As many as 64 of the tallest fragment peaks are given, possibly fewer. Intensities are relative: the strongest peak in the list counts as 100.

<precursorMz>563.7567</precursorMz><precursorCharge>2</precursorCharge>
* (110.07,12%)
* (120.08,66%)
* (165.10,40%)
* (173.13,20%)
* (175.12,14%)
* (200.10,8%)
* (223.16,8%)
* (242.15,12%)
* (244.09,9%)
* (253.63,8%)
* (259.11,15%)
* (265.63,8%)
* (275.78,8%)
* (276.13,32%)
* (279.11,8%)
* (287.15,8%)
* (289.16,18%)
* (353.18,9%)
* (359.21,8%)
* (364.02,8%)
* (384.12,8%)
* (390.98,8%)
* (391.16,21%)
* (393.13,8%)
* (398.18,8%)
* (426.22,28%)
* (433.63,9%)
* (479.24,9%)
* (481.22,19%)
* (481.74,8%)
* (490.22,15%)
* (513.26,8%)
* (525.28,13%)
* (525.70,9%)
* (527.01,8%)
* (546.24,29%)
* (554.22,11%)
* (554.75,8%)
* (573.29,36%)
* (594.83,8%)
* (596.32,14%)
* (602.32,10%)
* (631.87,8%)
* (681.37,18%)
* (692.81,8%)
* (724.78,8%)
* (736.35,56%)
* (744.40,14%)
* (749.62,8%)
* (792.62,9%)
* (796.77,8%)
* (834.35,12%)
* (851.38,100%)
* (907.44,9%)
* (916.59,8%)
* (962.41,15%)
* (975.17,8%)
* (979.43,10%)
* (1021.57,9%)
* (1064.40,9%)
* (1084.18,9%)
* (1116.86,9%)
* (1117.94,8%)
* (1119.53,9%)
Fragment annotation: y1 +R at 175.12, y2 +N at 289.16, y3 +H at 426.22, y4 +F at 573.29, y4(2+) at 287.15, y5 +Y at 736.35, y6 +D at 851.38, y7 +Q at 979.43, y7(2+) at 490.22, b2 +FQ at 276.13, b3 +D at 391.16, b4 +Y at 554.22, y6-NH3 at 834.35, y7-NH3 at 962.41, y7-H2O(2+) at 481.22, b2-NH3 at 259.11, precursor-H2O(2+) at 554.75, internal QD at 244.09, immonium H at 110.07, immonium F at 120.08
Putative peptide: FQDYFHNR [99%]
Modified residues: none
Chemical formula: C52H67N15O14
Mass error: -0.3 ppm
Explained intensity: 52%
Cleavages seen: 7 of 7
Protein: E1 ubiquitin-activating enzyme (CHLRE_09g386400v5, A8J1C1)
Residues whose order the peaks leave open: none

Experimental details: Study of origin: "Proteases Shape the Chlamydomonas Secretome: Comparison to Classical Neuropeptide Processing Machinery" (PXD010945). The sample material stems from Chlamydomonas reinhardtii. The protein sample was treated with trypsin for digestion. MS instrument: Orbitrap Fusion.